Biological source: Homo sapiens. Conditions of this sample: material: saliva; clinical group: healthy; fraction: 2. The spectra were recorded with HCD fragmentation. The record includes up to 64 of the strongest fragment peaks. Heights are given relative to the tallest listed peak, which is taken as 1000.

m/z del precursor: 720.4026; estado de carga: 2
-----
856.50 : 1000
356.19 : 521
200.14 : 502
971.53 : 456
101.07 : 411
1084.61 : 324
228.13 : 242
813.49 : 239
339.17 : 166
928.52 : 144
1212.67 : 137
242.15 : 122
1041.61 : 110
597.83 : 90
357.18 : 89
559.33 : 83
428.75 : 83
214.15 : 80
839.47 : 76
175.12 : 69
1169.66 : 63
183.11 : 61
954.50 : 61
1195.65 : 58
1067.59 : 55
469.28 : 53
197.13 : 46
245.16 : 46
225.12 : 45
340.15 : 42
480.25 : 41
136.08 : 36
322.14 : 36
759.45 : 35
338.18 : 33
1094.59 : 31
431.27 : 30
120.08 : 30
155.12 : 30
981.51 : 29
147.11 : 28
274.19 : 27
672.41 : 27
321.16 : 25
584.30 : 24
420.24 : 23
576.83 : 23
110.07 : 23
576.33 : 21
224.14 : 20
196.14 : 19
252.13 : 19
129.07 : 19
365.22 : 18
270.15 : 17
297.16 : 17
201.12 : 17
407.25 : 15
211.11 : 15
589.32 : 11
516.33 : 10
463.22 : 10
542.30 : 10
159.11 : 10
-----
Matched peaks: 175.12 = y1 | 274.19 = y2 | 559.33 = y4 | 672.41 = y5 | 759.45 = y6 | 856.50 = y7 | 428.75 = y7++ | 971.53 = y8 | 1084.61 = y9 | 1212.67 = y10 | 228.13 = b2 | 356.19 = b3 | 469.28 = b4 | 584.30 = b5 | 542.30 = y4-NH3 | 839.47 = y7-NH3 | 420.24 = y7-NH3++ | 954.50 = y8-NH3 | 1067.59 = y9-NH3 | 1195.65 = y10-NH3 | 597.83 = y10-H2O++ | 211.11 = b2-NH3 | 338.18 = b3-H2O | 339.17 = b3-NH3 | 200.14 = a2 | 183.11 = int(SI-H2O) | 201.12 = int(SI) | 214.15 = int(LQ-CO) | 242.15 = int(LQ) | 357.18 = int(QID) | 101.07 = imm Q
Candidate peptides:
- NLQIDPSIQ[+0.9840]RVR (confidence 0.55)
- NLQIDPSIQR[+0.9840]VR (confidence 0.45)
Precursor neutral mass: 1438.791 Da